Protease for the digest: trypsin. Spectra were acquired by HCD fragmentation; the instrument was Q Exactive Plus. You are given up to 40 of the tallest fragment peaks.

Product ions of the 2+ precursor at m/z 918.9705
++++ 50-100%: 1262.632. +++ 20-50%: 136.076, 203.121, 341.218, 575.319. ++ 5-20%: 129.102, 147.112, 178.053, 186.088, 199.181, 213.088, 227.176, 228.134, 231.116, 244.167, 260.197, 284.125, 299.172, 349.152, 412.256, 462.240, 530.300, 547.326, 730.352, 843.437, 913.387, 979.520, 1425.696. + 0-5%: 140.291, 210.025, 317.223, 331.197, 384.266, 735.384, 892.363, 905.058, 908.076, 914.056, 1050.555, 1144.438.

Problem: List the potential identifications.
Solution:
1. LLNAYPDAPFSSVSDLK (prob. 99%)

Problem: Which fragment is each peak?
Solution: 147.112 (y1), 260.197 (y2), 735.384 (y7), 979.520 (y9), 1050.555 (y10), 1262.632 (y12), 1425.696 (y13), 227.176 (b2), 341.218 (b3), 412.256 (b4), 575.319 (b5), 129.102 (y1-H2O), 199.181 (a2), 547.326 (a5), 186.088 (int NA), 213.088 (int PD), 228.134 (int LN), 284.125 (int PDA), 299.172 (int LNA), 349.152 (int NAY), 136.076 (immonium Y)

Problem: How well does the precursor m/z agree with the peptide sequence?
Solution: The deviation from the calculated m/z of 918.9725 is -2.2 ppm.

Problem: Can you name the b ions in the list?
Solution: b2, b3, b4 and b5.

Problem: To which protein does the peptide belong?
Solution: GYF domain-containing protein (DDB_G0279309, Q54WZ1), residues 326 to 342.

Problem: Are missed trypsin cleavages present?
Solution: No missed cleavages.